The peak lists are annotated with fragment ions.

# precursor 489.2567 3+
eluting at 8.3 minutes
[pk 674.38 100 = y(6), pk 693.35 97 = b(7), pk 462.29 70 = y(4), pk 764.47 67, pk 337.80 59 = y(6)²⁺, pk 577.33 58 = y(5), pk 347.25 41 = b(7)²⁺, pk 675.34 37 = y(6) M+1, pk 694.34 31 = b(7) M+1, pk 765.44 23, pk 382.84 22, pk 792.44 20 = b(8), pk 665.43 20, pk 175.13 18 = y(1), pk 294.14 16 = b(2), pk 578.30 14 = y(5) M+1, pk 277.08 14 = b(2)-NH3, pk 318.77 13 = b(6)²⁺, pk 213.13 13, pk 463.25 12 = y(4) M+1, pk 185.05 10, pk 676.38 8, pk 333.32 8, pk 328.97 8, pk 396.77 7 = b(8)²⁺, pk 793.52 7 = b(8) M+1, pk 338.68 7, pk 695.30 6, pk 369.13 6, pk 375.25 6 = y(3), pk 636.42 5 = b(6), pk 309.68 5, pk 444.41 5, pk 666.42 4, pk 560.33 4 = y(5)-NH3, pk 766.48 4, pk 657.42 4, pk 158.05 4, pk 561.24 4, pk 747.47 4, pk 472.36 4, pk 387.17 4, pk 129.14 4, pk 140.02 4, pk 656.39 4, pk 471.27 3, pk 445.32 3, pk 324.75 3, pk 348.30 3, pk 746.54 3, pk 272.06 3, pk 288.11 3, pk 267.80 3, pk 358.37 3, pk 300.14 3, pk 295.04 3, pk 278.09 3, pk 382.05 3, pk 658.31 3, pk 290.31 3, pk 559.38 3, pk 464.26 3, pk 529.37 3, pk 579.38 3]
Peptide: HRPSTGGVPDSSIR
P(correct): 0.99
Mods: none; Elemental formula: C60H100N22O21; Intensity explained: 67%; Bond coverage: 8 of 13; Measured neutral mass: 1464.748 Da; Order not fixed by the main ion series: H1-R2, P3-G6, S12-I13

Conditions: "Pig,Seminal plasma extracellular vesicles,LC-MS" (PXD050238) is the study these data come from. The biological source of the sample is Sus scrofa domesticus. The sample: strain: Yorkshire; material: seminal plasma extracellular vesicles; extract: ultracentrifugation-isolated vesicles, urea lysis, FASP trypsin digest. The proteins were cleaved with trypsin. For these measurements the instrument was Orbitrap Fusion and fragmentation was done by HCD. Fragment masses are of low resolution, good to about 0.5 m/z.